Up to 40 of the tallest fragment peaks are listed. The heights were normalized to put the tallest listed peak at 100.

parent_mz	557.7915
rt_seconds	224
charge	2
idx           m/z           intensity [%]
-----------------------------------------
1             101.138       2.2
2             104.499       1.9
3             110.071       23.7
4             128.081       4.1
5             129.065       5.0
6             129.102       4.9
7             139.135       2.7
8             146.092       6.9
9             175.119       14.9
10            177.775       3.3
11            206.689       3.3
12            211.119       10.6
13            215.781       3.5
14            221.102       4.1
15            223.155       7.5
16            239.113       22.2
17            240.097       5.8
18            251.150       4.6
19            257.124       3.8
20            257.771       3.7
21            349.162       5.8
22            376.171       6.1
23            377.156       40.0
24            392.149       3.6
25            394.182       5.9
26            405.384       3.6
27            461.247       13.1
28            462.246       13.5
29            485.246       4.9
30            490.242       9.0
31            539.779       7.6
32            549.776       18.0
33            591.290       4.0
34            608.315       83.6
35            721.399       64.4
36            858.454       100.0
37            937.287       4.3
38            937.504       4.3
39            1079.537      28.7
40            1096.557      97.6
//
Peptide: QQHIFNTAR
Est. probability: 0.99
PTMs: none
Calculated monoisotopic mass: 1113.5679 Da
Precursor error: +0.5 ppm
Explained intensity: 63%
Cleavages seen: 5 of 8
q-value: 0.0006
Stretches of unproven order: N6-A8
Interpreted peaks:
imm H 110.071
y1 175.119
HI-CO internal 223.155
b2-H2O 239.113
b2-NH3 240.097
HI internal 251.150
b2 257.124
b3-H2O 376.171
b3-NH3 377.156
b3 394.182
y4 461.247
y8-NH3^2+ 485.246
b4-NH3 490.242
y5-NH3 591.290
y5 608.315
y6 721.399
y7 858.454

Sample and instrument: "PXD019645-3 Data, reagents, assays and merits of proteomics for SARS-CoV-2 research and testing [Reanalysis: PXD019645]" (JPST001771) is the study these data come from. Proteins were cut into peptides with trypsin. Instrument = Orbitrap Fusion Lumos.